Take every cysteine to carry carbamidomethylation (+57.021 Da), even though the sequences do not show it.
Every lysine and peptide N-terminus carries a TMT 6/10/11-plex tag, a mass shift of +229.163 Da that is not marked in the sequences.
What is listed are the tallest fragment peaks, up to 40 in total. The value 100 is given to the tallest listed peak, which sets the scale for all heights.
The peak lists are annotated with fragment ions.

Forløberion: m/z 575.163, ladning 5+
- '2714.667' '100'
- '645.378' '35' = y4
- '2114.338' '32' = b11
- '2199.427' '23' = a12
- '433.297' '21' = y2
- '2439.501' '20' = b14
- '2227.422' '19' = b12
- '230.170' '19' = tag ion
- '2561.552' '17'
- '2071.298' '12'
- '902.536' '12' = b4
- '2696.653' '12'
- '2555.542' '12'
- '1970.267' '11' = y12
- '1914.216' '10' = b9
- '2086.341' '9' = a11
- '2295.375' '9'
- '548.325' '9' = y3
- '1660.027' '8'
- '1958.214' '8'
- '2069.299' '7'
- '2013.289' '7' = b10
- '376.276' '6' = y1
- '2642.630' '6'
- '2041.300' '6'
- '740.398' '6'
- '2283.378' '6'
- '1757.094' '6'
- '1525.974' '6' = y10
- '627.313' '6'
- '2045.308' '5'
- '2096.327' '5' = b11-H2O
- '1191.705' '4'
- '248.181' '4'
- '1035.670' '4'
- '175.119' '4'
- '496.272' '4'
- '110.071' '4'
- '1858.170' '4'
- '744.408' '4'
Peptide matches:
1. AEKDSKPIKVTLPDGK 0.99
PTMs: only the fixed ones | Formula: C116[13C]20H232N25[15N]5O35 | Theoretical neutral mass: 2870.7819 Da | Cleavages seen: 9 of 15 | Taxon: Homo sapiens | Residues the ladder does not order: A1-D4, S5-K6, P7-K9

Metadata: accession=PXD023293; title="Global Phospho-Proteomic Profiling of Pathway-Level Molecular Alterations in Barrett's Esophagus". Sample: Homo sapiens. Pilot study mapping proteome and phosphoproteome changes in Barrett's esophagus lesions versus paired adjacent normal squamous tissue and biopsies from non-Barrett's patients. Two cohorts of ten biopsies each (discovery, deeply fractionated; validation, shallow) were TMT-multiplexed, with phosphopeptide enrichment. The sample: material: esophageal biopsy; multiplexed: Barrett's esophagus, paired adjacent normal and non-Barrett's control biopsies. Digestion was done with trypsin. Data acquired on Q Exactive HF-X. Where isotope peaks gave a fragment's charge, it was converted to its singly charged m/z.